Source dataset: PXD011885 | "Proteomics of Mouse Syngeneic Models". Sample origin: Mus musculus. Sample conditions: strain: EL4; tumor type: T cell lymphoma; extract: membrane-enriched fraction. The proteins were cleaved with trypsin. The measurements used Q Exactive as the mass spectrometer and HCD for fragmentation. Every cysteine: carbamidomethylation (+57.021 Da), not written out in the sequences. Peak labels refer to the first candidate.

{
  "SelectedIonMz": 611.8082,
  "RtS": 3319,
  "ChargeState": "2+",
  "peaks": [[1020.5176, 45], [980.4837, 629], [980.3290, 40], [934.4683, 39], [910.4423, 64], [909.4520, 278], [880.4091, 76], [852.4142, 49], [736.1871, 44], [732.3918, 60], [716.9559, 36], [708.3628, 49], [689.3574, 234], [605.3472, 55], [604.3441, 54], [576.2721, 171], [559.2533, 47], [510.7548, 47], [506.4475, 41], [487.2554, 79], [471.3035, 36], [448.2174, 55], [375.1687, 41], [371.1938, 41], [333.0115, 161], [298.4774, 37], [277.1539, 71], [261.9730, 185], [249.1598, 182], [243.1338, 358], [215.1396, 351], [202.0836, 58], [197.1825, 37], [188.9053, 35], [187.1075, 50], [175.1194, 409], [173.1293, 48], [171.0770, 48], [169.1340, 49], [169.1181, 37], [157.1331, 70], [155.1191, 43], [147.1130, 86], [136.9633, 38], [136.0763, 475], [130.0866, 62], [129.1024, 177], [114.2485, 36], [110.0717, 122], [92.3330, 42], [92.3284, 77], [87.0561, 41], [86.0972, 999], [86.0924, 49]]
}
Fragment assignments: 175.12 [y1 +R], 448.22 [y4 +TGD], 576.27 [y5 +Q], 689.36 [y6 +I], 852.41 [y7 +Y], 909.45 [y8 +G], 980.48 [y9 +A], 243.13 [b2 +IE], 371.19 [b4 +AG], 559.25 [y5-NH3], 215.14 [a2], 249.16 [internal-YI-CO], 277.15 [internal-YI], 86.10 [immonium L/I], 136.08 [immonium Y]
Putative peptide: IEAGYIQTGDR, 99%
Mods: none
Formula: C52H83N15O19
Intensity explained: 64%
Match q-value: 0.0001
Organism: Mus musculus
Precursor neutral mass: 1221.602 Da